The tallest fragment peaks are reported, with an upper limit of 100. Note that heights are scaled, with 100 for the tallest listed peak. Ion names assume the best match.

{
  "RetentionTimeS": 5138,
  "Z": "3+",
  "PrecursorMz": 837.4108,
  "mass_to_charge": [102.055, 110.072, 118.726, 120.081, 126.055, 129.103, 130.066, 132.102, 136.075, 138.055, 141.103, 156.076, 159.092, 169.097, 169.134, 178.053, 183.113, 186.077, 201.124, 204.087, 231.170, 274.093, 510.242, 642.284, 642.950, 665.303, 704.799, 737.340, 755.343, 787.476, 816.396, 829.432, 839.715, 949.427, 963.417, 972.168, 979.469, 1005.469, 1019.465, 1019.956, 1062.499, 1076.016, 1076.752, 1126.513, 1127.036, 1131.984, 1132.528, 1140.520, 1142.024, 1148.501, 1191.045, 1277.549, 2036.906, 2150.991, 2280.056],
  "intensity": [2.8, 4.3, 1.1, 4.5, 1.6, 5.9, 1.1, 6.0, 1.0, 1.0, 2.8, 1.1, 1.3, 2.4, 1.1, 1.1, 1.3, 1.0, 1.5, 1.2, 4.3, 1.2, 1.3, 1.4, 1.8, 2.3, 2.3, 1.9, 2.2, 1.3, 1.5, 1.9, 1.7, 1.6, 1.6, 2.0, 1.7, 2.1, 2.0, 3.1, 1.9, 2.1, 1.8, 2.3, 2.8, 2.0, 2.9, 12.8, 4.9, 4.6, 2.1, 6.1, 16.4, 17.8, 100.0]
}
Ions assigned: 132.102 y1 +L, 231.170 y2 +V, 169.097 b2 +AP, 1019.465 b9, 510.242 b9++, 1148.501 b10 +E, 1277.549 b11 +E, 704.799 b12++ +M, 2150.991 b18, 1076.016 b18++, 2280.056 b19 +E, 1140.520 b19++, 141.103 a2, 183.113 internal-VT-H2O, 201.124 internal-VT, 102.055 Imm-E, 110.072 Imm-H
Match: APVDNRDHNEEMVTRC[+57.0215]IIEVL (0.90)
Modified residues: carbamidomethylation on C16
Formula: C104H172N32O36S2
Intensity explained: 66%
Backbone bonds with an ion: 8 of 20
Source protein: Secretogranin-1 (Chgb, P16014)
Measured neutral mass: 2509.211 Da
Stretches of unproven order: A1-P2, V3-N9, V13-I18

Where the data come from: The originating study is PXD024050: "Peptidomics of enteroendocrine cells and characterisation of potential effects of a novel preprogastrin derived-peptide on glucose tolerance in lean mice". The sample was taken from Mus musculus. FACS-sorted cells or tissue homogenised in 6 M guanidine HCl, 80% acetonitrile precipitation, HLB µElution SPE, reduction and alkylation; nano-flow LC-MS/MS on Q Exactive Plus, data-dependent acquisition, PEAKS identification. The peptides went into the measurement without being digested by a protease.